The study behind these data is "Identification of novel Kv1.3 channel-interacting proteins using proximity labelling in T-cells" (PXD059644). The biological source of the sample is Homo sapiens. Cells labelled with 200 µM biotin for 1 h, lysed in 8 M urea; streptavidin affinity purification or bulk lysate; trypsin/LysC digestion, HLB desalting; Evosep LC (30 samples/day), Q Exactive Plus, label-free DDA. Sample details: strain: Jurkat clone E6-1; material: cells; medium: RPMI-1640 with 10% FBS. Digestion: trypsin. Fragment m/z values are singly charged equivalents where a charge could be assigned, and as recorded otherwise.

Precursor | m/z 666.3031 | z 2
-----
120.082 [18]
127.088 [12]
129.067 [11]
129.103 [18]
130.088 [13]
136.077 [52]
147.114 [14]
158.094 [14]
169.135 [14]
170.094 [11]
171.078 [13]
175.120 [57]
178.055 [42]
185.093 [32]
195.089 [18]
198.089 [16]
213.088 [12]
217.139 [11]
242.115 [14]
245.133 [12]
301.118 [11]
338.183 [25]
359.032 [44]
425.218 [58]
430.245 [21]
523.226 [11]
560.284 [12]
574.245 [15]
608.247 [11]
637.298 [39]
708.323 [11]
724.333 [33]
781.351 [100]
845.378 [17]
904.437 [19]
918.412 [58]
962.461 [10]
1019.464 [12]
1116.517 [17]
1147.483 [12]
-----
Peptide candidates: {"QSPDGAC[Carbamidomethyl]SVPSAR": "90%"}
Modified residues: carbamidomethylation on C7 | Formula: C52H86N18O21S | Intensity explained: 17% | Backbone bonds with an ion: 5 of 12 | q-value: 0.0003 | Protein match: Leucyl-cystinyl aminopeptidase (LNPEP, Q9UIQ6) | Protein positions: 97-109 | Taxon: Homo sapiens
Peak identities:
y1-NH3 158.09
y1 175.12
b2-H2O 198.09
y4 430.25
y9 904.44
y10 1019.46
y11 1116.52